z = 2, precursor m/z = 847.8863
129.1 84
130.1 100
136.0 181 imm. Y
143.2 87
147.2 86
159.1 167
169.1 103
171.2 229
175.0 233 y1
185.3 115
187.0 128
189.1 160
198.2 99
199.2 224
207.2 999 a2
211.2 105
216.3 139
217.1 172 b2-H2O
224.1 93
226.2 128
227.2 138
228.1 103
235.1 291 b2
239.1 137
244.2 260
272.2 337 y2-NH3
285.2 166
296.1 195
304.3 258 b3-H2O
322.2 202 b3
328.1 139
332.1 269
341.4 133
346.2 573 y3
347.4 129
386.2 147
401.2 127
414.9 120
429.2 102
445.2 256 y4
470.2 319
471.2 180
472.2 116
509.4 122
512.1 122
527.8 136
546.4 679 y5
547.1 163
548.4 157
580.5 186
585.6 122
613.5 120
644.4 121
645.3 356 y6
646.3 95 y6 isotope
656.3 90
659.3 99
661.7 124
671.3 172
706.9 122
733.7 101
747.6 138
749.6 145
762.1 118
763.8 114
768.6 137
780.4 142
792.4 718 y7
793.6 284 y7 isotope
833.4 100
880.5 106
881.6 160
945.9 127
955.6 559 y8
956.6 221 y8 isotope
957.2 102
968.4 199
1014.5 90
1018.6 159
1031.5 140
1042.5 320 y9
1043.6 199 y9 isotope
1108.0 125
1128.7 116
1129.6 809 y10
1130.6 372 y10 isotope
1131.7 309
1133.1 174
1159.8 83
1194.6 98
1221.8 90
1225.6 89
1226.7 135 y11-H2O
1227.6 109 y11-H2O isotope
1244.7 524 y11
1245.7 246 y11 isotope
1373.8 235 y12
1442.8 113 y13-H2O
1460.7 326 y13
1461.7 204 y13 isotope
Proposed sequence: SFSEDSSYFVTVGNR
Probability: 99%
Other contenders: -
Modifications: none
Molecular formula: C74H107N19O27
Calculated mass: 1693.7584 Da
Error: -0.2 ppm
Bond coverage: 12 of 14
Observed mass: 1693.758 Da
Specificity: one end was not made by the enzyme
Residues the ladder does not order: S1-F2, G13-N14

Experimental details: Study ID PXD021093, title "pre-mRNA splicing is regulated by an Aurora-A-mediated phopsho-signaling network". The sample analysed here came from Homo sapiens. Experimental condition: strain: U2OS; material: whole cell extract; treatment: paclitaxel (mitotic arrest); dose: 1 µg/ml; time: 18 h; extract: anti-GFP affinity purification, on-bead digest. Digestion enzyme: trypsin. The mass spectrometer was Orbitrap Fusion. Low-resolution MS/MS; allow 0.5 m/z on fragment masses.